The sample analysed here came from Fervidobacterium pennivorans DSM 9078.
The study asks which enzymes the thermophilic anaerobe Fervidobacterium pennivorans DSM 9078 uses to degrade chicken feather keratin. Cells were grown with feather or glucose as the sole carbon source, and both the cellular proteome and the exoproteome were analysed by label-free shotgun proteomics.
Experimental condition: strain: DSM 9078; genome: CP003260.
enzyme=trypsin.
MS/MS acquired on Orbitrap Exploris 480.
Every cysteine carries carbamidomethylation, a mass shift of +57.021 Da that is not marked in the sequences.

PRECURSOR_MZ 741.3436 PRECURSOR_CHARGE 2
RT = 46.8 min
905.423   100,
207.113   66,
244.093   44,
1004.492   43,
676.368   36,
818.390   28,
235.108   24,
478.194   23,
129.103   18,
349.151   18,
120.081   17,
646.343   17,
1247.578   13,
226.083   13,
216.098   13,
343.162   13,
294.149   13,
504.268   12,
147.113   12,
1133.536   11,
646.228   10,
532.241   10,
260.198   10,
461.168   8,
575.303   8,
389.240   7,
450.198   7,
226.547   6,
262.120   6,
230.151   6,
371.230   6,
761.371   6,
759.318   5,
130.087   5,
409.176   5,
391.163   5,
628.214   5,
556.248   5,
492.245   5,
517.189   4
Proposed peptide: SFNEVSGDAADEIK
Assignment confidence: 0.99
Mods: none
Formula: C62H96N16O26
Theoretical neutral mass: 1480.6682 Da
Precursor error: +3.0 ppm
Matched intensity: 83%
Backbone bonds with an ion: 12 of 13
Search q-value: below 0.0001
Source protein: Protein-export membrane protein SecF (secF, H9UE73)
Position in protein: 125-138
Species: Fervidobacterium pennivorans
Precursor neutral mass: 1480.673 Da
Order taken from the database: S1-F2
Peak assignments: y1 (147.113); y2 (260.198); y3 (389.240); y4 (504.268); y5 (575.303); y6 (646.343); y7 (761.371); y8 (818.390); y9 (905.423); y10 (1004.492); y11 (1133.536); y12 (1247.578); b2 (235.108); b3 (349.151); b4 (478.194); y1-H2O (129.103); y1-NH3 (130.087); y3-H2O (371.230); b4-NH3 (461.168); a2 (207.113); a4 (450.198); int. NE-CO (216.098); int. NE-H2O (226.083); int. NE (244.093); int. FN (262.120); int. NEV (343.162); int. FNE (391.163); immonium F (120.081)